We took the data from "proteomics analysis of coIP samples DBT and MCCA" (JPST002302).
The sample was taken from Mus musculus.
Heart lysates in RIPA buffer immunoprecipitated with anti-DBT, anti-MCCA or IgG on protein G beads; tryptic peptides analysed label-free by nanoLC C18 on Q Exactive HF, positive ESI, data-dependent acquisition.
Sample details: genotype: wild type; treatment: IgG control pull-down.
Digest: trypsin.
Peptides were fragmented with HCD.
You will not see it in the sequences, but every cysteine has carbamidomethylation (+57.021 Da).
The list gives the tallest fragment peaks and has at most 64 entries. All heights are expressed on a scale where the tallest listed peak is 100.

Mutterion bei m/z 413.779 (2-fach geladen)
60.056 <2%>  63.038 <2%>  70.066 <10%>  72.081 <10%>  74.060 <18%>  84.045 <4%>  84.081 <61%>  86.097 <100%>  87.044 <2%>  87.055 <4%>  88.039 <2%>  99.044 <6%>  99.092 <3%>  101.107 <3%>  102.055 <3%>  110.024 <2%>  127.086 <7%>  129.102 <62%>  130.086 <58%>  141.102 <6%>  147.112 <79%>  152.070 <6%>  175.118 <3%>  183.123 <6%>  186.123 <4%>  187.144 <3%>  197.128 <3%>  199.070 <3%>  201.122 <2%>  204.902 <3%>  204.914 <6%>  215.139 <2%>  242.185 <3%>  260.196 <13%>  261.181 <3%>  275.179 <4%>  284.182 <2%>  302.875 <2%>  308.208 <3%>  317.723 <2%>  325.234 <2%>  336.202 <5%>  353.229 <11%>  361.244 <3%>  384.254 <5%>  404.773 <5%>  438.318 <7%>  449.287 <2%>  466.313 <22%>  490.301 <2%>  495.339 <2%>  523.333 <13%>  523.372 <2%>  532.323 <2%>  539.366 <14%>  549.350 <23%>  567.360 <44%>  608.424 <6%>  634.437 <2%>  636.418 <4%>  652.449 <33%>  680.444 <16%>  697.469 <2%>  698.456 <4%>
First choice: [Delta:H(2)C(2)]-RGILTLK (high)
Modifications: an acetaldehyde adduct on the N-terminus | Calculated mass: 825.5436 Da | Share of listed intensity explained: 81% | Observed mass: 825.543 Da | Residues whose order the peaks leave open: G2-I3
What each peak is: 86.10: L/I immonium; 147.11: y1; 129.10: y1-H2O; 84.08: K-NH3 immonium; 130.09: y1-NH3; 567.36: b5; 652.45: a6; 549.35: b5-H2O; 466.31: b4; 74.06: T immonium; 680.44: b6; 539.37: a5; 260.20: y2; 353.23: b3; 438.32: a4; 183.12: b1; 404.77: parent-H2O++; 336.20: b3-NH3; 275.18: b5-H2O++; 361.24: y3; 187.14: int LT-CO; 101.11: K immonium; 242.19: y2-H2O; 197.13: int LT-H2O; 284.18: b5++; 215.14: int LT; 325.23: a3; 449.29: b4-NH3